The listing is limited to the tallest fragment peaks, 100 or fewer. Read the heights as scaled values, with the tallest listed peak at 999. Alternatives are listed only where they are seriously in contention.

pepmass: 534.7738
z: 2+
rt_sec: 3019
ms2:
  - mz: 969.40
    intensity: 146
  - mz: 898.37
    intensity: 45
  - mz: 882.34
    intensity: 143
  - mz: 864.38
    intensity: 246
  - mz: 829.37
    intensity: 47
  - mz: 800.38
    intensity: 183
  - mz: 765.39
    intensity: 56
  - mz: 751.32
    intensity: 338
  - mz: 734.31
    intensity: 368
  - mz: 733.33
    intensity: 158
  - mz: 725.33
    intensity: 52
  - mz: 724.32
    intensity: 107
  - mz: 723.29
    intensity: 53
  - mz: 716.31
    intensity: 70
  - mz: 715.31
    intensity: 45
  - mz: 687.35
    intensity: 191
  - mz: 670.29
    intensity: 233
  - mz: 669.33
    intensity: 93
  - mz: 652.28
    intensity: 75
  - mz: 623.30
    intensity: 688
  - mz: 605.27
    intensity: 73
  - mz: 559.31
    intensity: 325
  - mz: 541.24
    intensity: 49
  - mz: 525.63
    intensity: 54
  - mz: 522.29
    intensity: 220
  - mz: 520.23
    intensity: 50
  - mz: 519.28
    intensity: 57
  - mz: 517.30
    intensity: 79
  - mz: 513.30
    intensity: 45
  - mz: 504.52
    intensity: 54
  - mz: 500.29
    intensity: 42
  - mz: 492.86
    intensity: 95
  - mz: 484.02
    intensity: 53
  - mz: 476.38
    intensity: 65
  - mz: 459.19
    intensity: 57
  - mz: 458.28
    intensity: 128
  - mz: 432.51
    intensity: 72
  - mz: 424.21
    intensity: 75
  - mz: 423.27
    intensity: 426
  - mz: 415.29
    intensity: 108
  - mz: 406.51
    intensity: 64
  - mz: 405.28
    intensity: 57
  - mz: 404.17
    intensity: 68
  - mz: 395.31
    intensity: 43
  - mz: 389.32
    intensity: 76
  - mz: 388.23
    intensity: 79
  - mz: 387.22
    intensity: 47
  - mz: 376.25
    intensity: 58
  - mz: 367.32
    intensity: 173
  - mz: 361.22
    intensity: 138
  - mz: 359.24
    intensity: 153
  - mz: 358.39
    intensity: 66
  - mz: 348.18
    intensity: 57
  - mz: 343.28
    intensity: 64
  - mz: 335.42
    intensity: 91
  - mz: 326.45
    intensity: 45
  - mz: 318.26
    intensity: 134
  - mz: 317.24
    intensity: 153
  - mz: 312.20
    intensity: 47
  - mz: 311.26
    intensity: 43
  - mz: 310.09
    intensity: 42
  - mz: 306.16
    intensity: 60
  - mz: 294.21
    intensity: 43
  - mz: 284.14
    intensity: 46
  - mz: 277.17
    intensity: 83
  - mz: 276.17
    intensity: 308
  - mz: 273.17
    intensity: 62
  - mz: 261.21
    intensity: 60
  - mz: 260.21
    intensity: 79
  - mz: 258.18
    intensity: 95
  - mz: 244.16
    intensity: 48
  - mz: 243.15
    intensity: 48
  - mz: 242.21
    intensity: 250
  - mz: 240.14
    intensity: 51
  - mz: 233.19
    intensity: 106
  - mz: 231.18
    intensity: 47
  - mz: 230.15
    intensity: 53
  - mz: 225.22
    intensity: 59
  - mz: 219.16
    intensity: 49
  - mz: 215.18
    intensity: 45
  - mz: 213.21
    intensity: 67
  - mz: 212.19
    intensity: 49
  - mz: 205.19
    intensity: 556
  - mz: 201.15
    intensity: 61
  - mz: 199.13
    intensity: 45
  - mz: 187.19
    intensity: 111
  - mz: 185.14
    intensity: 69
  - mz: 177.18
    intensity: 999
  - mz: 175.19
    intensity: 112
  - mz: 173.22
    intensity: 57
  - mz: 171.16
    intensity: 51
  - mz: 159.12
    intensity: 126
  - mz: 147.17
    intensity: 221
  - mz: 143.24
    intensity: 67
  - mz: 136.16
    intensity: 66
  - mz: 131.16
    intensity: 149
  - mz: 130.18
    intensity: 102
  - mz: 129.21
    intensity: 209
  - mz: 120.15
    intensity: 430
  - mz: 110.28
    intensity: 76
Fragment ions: a2 at 177.18 | y5 at 623.30 | b2 at 205.19 | immonium F at 120.15 | y3 at 423.27 | y6 at 751.32 | y2 at 276.17 | y7 at 864.38 | y1 at 147.17 | y4 at 522.29 | y1-18 at 129.21 | y6-18^2 at 367.32 | y6-18 at 733.33 | b2-18 at 187.19 | y2-18 at 258.18 | y3 M+1 at 424.21 | y5-18 at 605.27 | a5 at 519.28 | a7 at 765.39
Peptide call: GFLQTVM(+15.99)EK (confidence 0.99)
Elemental formula: C47H77N11O15S; Monoisotopic mass: 1067.5321 Da; Matched intensity: 44%; Neutral mass: 1067.533 Da; Order not fixed by the main ion series: G1-F2

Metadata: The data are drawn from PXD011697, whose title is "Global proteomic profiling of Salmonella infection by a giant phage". Species sampled: Salmonella phage SPN3US. The sample: material: cells; medium: M9CA medium with glucose. The digestion used trypsin. Note that the instrument was Orbitrap Fusion Lumos. MS2 resolution: low (0.5 m/z tolerance).